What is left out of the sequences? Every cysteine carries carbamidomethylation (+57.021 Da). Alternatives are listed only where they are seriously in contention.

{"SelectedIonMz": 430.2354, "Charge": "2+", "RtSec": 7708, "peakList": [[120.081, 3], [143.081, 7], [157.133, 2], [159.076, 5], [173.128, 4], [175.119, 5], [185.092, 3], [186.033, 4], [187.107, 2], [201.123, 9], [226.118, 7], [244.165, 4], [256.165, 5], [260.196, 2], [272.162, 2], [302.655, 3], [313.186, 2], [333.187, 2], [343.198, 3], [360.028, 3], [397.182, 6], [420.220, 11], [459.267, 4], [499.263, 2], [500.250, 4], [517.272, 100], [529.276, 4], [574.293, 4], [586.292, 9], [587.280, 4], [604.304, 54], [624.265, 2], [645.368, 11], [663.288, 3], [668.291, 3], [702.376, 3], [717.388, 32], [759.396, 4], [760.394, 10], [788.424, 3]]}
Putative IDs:
* AAISPSTGR (confidence 99%)
Modifications: none; Formula: C35H62N12O13; Calculated monoisotopic mass: 858.4559 Da; Share of listed intensity explained: 76%; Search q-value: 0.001; From protein: Methionine--tRNA ligase (metG, A0A6N2QV75); Residues: 124-132; Order not shown by the fragments: T7-G8
Labelled peaks: b2 = 143.081; int TG = 159.076; int IS-CO = 173.128; y1 = 175.119; int SP = 185.092; int IS = 201.123; b3 = 256.165; int AIS = 272.162; y6^2 = 302.655; y3 = 333.187; b4 = 343.198; y4 = 420.220; y5-H2O = 499.263; y5-NH3 = 500.250; y5 = 517.272; y6-H2O = 586.292; y6-NH3 = 587.280; y6 = 604.304; y7 = 717.388; y8 = 788.424

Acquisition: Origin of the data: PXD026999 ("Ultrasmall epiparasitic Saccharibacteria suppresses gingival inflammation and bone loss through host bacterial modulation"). Species sampled: Schaalia odontolytica. Recorded for this sample: material: cell wall; medium: brain heart infusion (BHI) broth; time: 24 h growth; extract: mutanolysin-released cell wall proteins. The protein sample was treated with trypsin for digestion. Data acquired on Orbitrap Fusion.